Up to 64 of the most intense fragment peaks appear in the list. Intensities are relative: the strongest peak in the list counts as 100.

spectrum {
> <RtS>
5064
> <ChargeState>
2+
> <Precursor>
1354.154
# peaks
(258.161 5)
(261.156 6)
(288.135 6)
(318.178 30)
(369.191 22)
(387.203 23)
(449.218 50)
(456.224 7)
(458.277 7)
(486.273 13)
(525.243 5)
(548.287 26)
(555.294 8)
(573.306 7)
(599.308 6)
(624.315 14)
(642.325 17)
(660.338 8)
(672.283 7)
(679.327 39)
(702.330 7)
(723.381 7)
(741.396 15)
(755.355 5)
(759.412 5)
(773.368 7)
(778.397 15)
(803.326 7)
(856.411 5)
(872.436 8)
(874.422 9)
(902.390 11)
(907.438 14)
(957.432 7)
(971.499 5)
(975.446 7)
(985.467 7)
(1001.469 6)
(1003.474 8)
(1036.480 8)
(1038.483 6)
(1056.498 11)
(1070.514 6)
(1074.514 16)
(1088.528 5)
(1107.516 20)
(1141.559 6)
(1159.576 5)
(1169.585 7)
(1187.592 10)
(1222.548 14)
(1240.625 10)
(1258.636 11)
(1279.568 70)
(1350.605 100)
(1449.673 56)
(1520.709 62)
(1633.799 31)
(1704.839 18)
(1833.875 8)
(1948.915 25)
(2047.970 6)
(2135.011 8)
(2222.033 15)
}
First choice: VTWVSSVDEALAVAGDAEEVMVMGGGK
Match confidence: 0.99
Alternatives: n/a
Chemical formula: C116H187N29O41S2 | Monoisotopic mass: 2706.2881 Da | From protein: Dihydrofolate reductase (folA, A0A6L9JKV8)
Annotated peaks: 1350.61 = y14, 1279.57 = y13, 1520.71 = y16, 1449.67 = y15, 449.22 = y5, 679.33 = y7, 1633.80 = y17, 318.18 = y4, 548.29 = y6, 1948.92 = y20, 387.20 = b3, 369.19 = b3-H2O, 1107.52 = y11, 1704.84 = y18, 642.33 = b6-H2O, 1074.51 = b10, 2222.03 = y23, 778.40 = y8, 741.40 = b7-H2O, 1222.55 = y12, 907.44 = y9, 486.27 = b4, 1056.50 = b10-H2O, 1258.64 = b12, 1187.59 = b11, 1240.63 = b12-H2O, 1036.48 = y10, 555.29 = b5-H2O, 1833.88 = y19, 1003.47 = b9, 2135.01 = y22, 660.34 = b6, 458.28 = a4, 573.31 = b5, 1169.59 = b11-H2O, 985.47 = b9-H2O, 2047.97 = y21, 261.16 = y3, 288.14 = int. TW, 759.41 = b7

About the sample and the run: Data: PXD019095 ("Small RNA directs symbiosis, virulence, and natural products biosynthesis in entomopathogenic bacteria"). Organism: Photorhabdus laumondii. Digested with trypsin. Instrument | Q Exactive.